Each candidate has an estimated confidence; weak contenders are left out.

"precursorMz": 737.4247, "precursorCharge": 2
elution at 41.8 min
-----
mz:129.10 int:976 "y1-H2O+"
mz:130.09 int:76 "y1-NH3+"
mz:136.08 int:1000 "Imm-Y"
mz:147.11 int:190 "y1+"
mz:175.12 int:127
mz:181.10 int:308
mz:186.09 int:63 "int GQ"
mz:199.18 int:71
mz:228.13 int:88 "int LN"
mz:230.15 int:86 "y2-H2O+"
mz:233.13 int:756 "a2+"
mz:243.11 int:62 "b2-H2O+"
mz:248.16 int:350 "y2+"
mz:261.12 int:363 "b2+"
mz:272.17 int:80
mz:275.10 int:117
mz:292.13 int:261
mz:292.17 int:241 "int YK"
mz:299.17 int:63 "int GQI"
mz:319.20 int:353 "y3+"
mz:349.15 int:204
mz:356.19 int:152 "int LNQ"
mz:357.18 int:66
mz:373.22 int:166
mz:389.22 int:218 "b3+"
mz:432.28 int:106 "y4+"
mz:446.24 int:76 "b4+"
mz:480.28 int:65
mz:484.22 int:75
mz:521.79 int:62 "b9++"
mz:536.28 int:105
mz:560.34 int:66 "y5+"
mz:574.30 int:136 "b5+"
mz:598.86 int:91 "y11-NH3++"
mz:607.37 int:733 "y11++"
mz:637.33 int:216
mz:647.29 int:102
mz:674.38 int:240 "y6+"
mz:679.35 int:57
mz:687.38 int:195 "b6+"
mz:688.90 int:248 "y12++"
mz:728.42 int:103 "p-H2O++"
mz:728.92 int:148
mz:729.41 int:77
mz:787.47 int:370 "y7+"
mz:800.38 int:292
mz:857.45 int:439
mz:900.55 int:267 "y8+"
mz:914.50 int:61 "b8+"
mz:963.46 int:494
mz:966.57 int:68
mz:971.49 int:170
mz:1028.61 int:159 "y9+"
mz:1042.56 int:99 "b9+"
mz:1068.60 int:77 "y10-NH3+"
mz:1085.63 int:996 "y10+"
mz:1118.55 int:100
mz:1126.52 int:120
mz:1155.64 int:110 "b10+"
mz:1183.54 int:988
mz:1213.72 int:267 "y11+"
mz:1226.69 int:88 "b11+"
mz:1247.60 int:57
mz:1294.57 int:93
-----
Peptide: PYKGQILNQIATK, probability 99%
Modified residues: none
Chemical formula: C67H112N18O19
Calculated mass: 1472.8351 Da
Mass error: -0.2 ppm
Matched intensity: 65%
Cleavages seen: 12 of 12
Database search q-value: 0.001
Precursor neutral mass: 1472.835 Da
Peptide ends: one end was not made by the enzyme
Order taken from the database: none

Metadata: Source organism: Maribacter sp. MAR_2009_72. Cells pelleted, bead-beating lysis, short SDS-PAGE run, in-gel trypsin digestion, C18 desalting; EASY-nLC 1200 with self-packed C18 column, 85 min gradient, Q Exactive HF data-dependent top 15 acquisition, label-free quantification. Sample details: strain: MAR_2009_72 (DSM 29384); material: cells; medium: HaHa_100V with 0.3 g/L casamino acids; treatment: galactose; dose: 2 g/L; time: harvest at OD600 0.25. Peptides were generated by digestion with trypsin. Instrument = Q Exactive HF; fragmentation = HCD.